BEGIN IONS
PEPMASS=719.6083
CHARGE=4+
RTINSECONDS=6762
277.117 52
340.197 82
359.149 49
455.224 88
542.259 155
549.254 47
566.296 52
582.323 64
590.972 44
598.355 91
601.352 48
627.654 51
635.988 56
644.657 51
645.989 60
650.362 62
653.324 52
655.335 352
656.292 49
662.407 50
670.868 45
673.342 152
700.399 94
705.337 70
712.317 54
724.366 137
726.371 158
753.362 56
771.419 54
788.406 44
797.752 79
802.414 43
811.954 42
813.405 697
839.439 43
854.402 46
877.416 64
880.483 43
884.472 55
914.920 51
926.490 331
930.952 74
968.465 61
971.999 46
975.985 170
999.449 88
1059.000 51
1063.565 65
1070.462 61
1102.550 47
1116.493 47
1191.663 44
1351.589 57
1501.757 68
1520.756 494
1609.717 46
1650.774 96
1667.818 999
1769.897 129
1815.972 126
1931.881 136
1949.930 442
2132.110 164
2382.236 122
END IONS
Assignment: KVADALTNAVAHVDDM(ox)PNALSALSDLHA
ID confidence: leaning
Other candidates: KVADALTNAVAHVDDMP(ox)NALSALSDLHA, doubtful
The site of the modification is ambiguous.
Source protein: Hemoglobin subunit alpha (HBA1, P69905)
Measured neutral mass: 2874.404 Da
Fragment matches for the leading candidate: 1667.818 (b16), 813.405 (y8), 1520.756 (b15), 1949.930 (b19), 655.335 (y6), 926.490 (y9), 726.371 (y7), 542.259 (y5), 1650.774 (b16-NH3), 598.355 (b6), 455.224 (y4), 340.197 (y3), 930.952 (b18-H2O²⁺), 884.472 (b9), 1102.550 (b22-NH3²⁺), 1191.663 (b12)

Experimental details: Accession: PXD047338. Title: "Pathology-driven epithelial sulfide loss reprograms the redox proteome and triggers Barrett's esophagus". The sample was taken from Homo sapiens. Sample details: material: esophageal biopsy. Proteins were subjected to digestion with trypsin. These spectra were measured on timsTOF Pro 2.